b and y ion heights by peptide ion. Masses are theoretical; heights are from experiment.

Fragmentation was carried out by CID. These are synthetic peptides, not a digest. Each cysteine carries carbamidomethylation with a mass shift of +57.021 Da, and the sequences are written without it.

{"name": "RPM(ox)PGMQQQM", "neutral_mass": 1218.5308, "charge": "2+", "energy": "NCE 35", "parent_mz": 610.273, "moz": [535.7471, 942.4284, 814.3698, 401.1966, 819.3488, 686.3113, 471.7178, 254.1611, 966.3842, 278.1169, 278.1390, 555.2708, 534.2341, 406.1755, 407.6886, 665.2745, 1070.4869, 498.2493, 343.6593, 722.2960, 1063.4369], "i": [1000, 244, 231, 176, 169, 153, 151, 113, 84, 68, 68, 65, 46, 35, 30, 19, 19, 18, 13, 9, 1], "annotation": ["b9(2+)", "b8", "b7", "b3", "y7", "b6", "b8(2+)", "b2", "y8", "y2", "b5(2+)", "b5", "y4", "y3", "b7(2+)", "y5", "b9", "b4", "b6(2+)", "y6", "y9"]}

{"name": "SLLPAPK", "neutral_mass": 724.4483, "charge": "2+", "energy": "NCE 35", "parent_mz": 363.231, "moz": [525.3395, 412.2554, 201.1234, 314.2074, 263.1734, 315.2027, 244.1656, 482.2973, 319.7154, 638.4236, 579.3501, 206.6314], "i": [1000, 888, 721, 458, 89, 83, 40, 18, 11, 6, 4, 4], "annotation": ["y5", "y4", "b2", "b3", "y5(2+)", "y3", "y2", "b5", "y6(2+)", "y6", "b6", "y4(2+)"]}

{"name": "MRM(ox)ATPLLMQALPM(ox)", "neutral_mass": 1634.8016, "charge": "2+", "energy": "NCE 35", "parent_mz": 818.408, "moz": [1373.7102, 630.8167, 263.1060, 687.3588, 1061.5304, 607.2690, 1029.5471, 930.4899, 1260.6261, 735.8851, 376.1901, 706.3262, 506.2214, 1189.5890, 575.2858, 595.2982, 1130.5948, 704.3218, 465.7486, 932.4944, 447.2272, 531.2689, 435.1843, 409.2066, 1470.7629, 1201.6320, 1504.7684], "i": [1000, 339, 303, 264, 160, 143, 119, 104, 100, 79, 74, 72, 63, 63, 56, 30, 27, 18, 18, 15, 15, 14, 11, 11, 7, 7, 2], "annotation": ["b12", "b11(2+)", "y2", "b12(2+)", "b9", "b5", "y9", "b8", "b11", "b13(2+)", "y3", "y6", "b4", "b10", "y5", "b10(2+)", "y10", "b6", "b8(2+)", "y8", "y4", "b9(2+)", "b3", "b7(2+)", "b13", "y11", "y13"]}

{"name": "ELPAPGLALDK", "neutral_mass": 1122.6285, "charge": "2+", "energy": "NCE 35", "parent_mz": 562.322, "moz": [441.2582, 713.4192, 881.5091, 446.2609, 243.1339, 357.2133, 784.4564, 411.2238, 616.3665, 375.2238, 262.1397, 340.1867, 497.8002, 678.3821, 392.7318, 862.5033, 977.5302, 749.4192, 508.2766, 994.5931, 559.3450], "i": [1000, 368, 223, 51, 49, 26, 16, 14, 11, 9, 9, 4, 3, 3, 2, 2, 1, 1, 1, 1, 1], "annotation": ["y9(2+)", "y7", "y9", "y4", "b2", "y7(2+)", "y8", "b4", "y6", "y3", "y2", "b3", "y10(2+)", "b7", "y8(2+)", "b9", "b10", "b8", "b5", "y10", "y5"]}

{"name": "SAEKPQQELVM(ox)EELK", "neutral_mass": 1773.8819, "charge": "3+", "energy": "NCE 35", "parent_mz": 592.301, "moz": [808.9136, 764.3859, 506.2589, 665.3174, 877.4699, 814.8954, 449.7169, 744.3923, 555.7931, 898.4265, 1006.5125, 382.6966, 518.2820, 439.2386, 641.3253, 567.7892, 385.1956, 758.3534, 416.2140, 769.3839, 1011.5106, 629.3108, 680.3448, 260.1969, 693.8321, 288.1190, 844.4322, 503.7599, 389.2395, 333.1624, 1110.5790, 513.2667, 321.1663, 1134.5710, 195.1234, 257.1370, 1257.6144, 1359.6825], "i": [1000, 512, 315, 295, 220, 203, 169, 140, 129, 123, 98, 88, 79, 74, 73, 70, 67, 65, 64, 57, 55, 48, 43, 36, 33, 32, 26, 22, 22, 13, 11, 9, 8, 5, 3, 2, 2, 1], "annotation": ["y13(2+)", "y6", "b9(2+)", "y5", "y7", "b14(2+)", "b8(2+)", "y12(2+)", "b10(2+)", "b8", "y8", "y6(2+)", "y4", "y7(2+)", "b6", "y9(2+)", "b7(2+)", "b13(2+)", "b4", "b7", "b9", "b11(2+)", "y11(2+)", "y2", "b12(2+)", "b3", "y14(2+)", "y8(2+)", "y3", "y5(2+)", "b10", "b5", "b6(2+)", "y9", "y3(2+)", "b5(2+)", "b11", "y11"]}

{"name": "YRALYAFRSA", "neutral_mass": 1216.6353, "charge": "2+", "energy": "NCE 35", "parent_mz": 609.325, "moz": [564.8011, 521.2851, 898.4781, 714.3569, 827.4410, 738.3933, 551.2936, 885.4617, 320.1717, 667.3562, 480.2565, 504.2929, 527.7933, 391.2088, 333.1881, 177.0870, 443.2345, 1128.5948, 449.7427, 334.1818, 1054.5792, 414.2242], "i": [1000, 213, 199, 97, 78, 75, 75, 66, 58, 41, 33, 27, 25, 14, 8, 6, 4, 3, 3, 1, 1, 1], "annotation": ["b9(2+)", "b8(2+)", "y8", "y6", "y7", "b6", "y5", "b7", "b2", "b5", "y4", "b4", "y9(2+)", "b3", "y3", "y2", "b7(2+)", "b9", "y8(2+)", "b5(2+)", "y9", "y7(2+)"]}

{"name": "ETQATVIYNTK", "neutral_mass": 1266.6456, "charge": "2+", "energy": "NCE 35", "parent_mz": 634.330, "moz": [525.2667, 737.4192, 838.4669, 362.2034, 909.5040, 638.3508, 519.2849, 743.3934, 1037.5626, 531.2409, 906.4567, 248.1605, 430.1932, 359.1561, 569.8088, 1020.4996, 231.0975, 1121.5474, 455.2556, 419.7371, 1138.6102, 369.2133, 319.6790], "i": [1000, 736, 604, 323, 318, 288, 157, 127, 86, 77, 73, 72, 70, 40, 30, 26, 17, 14, 5, 3, 2, 2, 1], "annotation": ["y4", "y6", "y7", "y3", "y8", "y5", "y9(2+)", "b7", "y9", "b5", "b8", "y2", "b4", "b3", "y10(2+)", "b9", "b2", "b10", "y8(2+)", "y7(2+)", "y10", "y6(2+)", "y5(2+)"]}

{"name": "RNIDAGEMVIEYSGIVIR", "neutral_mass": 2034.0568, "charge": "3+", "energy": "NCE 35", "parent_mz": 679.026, "moz": [557.3770, 739.8508, 824.9036, 874.4378, 768.3616, 768.9081, 614.8032, 387.2714, 807.4723, 644.4090, 550.2819, 936.5149, 986.4724, 826.4216, 493.7398, 930.9799, 288.2030, 500.3555, 887.4040, 525.3031, 1049.5990, 756.3635, 444.2056, 640.3575, 1099.5564, 627.3209, 1228.5990, 733.3896, 404.2398, 704.8788, 499.2623, 570.2994, 468.7611, 314.1641, 1148.6674, 271.1513, 378.6854, 1535.7158, 279.1921, 250.1348, 285.6534, 1536.8091, 1651.8359], "i": [1000, 573, 566, 561, 556, 556, 481, 363, 336, 322, 292, 278, 240, 239, 216, 214, 197, 183, 175, 111, 108, 87, 87, 82, 51, 32, 32, 23, 20, 19, 18, 17, 15, 14, 11, 7, 6, 4, 3, 3, 2, 1, 1], "annotation": ["y5", "b13(2+)", "b15(2+)", "b16(2+)", "b14(2+)", "y14(2+)", "b11(2+)", "y3", "y7", "y6", "b10(2+)", "y8", "b9", "y15(2+)", "b9(2+)", "b17(2+)", "y2", "y4", "b8", "y9(2+)", "y9", "b7", "b8(2+)", "y11(2+)", "b10", "b6", "b11", "y13(2+)", "y7(2+)", "y12(2+)", "b4", "b5", "y8(2+)", "b6(2+)", "y10", "b2", "b7(2+)", "b14", "y5(2+)", "b4(2+)", "b5(2+)", "y14", "y15"]}

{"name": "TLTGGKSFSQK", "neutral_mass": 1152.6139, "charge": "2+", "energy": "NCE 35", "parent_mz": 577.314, "moz": [470.2484, 939.4894, 838.4418, 596.3038, 215.1390, 526.7904, 1007.5156, 781.4203, 362.2034, 509.2718, 419.7245, 724.3988, 316.1867, 558.3246, 879.4570, 792.4250, 645.3566, 275.1714, 391.2138, 430.2296, 504.2614, 373.2082, 440.2322, 323.1819, 1052.5735], "i": [1000, 429, 242, 119, 90, 87, 85, 85, 41, 39, 37, 35, 35, 31, 29, 29, 21, 11, 10, 9, 9, 8, 2, 2, 1], "annotation": ["y9(2+)", "y9", "y8", "y5", "b2", "y10(2+)", "b10", "y7", "y3", "y4", "y8(2+)", "y6", "b3", "b6", "b9", "b8", "b7", "y2", "y7(2+)", "b5", "b10(2+)", "b4", "b9(2+)", "b7(2+)", "y10"]}